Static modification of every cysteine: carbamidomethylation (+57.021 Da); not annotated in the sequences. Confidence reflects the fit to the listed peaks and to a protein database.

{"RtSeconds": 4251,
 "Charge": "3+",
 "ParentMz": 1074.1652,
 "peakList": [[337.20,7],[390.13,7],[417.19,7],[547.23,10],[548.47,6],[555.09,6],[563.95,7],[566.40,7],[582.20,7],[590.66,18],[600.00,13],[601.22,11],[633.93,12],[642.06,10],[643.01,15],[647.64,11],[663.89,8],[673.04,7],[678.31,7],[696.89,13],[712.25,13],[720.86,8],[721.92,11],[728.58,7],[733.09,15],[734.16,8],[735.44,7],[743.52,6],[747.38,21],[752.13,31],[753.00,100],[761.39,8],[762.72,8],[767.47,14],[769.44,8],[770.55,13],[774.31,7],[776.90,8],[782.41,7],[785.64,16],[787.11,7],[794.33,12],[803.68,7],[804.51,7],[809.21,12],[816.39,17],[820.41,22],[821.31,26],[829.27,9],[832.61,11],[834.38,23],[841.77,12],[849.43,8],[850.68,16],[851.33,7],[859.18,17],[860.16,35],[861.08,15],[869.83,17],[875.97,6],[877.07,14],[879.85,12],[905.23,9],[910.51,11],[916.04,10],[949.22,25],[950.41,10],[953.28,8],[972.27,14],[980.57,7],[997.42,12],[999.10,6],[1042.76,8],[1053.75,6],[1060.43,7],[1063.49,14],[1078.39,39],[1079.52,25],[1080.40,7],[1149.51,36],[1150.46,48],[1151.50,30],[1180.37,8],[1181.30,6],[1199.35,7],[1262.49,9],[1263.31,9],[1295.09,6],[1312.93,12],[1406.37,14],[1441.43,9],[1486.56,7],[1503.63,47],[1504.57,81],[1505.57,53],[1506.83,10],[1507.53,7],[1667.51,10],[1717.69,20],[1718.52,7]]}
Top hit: GQHGGQIMSTNSIENYPGSIAEESGESLTAR [near certain]
Chemical formula: C132H210N40O52S
Calculated mass: 3219.4738 Da
Precursor mass error: -0.0 ppm
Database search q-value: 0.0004
Order taken from the database: G1-I7, S9-T10, N11-E14, P17-S19, S24-E26, S27-R31
Fragment matches: 547.23: y5 | 678.31: b7 | 720.86: b14^2 | 752.13: y15^2 | 809.21: b8 | 820.41: y8 | 834.38: y16^2 | 859.18: b16^2 | 997.42: b10 | 1060.43: y10-H2O | 1078.39: y10 | 1079.52: y10 iso1 | 1149.51: y11 | 1180.37: b12-H2O | 1181.30: b12-H2O iso1 | 1262.49: y12 | 1503.63: y15 | 1717.69: b16 | 1718.52: b16 iso1

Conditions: The sample analysed here came from Filifactor alocis. Recorded for this sample: material: cells; medium: fastidious anaerobe agar; time: 3 days; extract: tryptic digest (PreOmics iST). Proteins were proteolysed with trypsin. Run on Orbitrap Fusion, fragmented with HCD. Expect fragment mass errors of up to 0.5 m/z.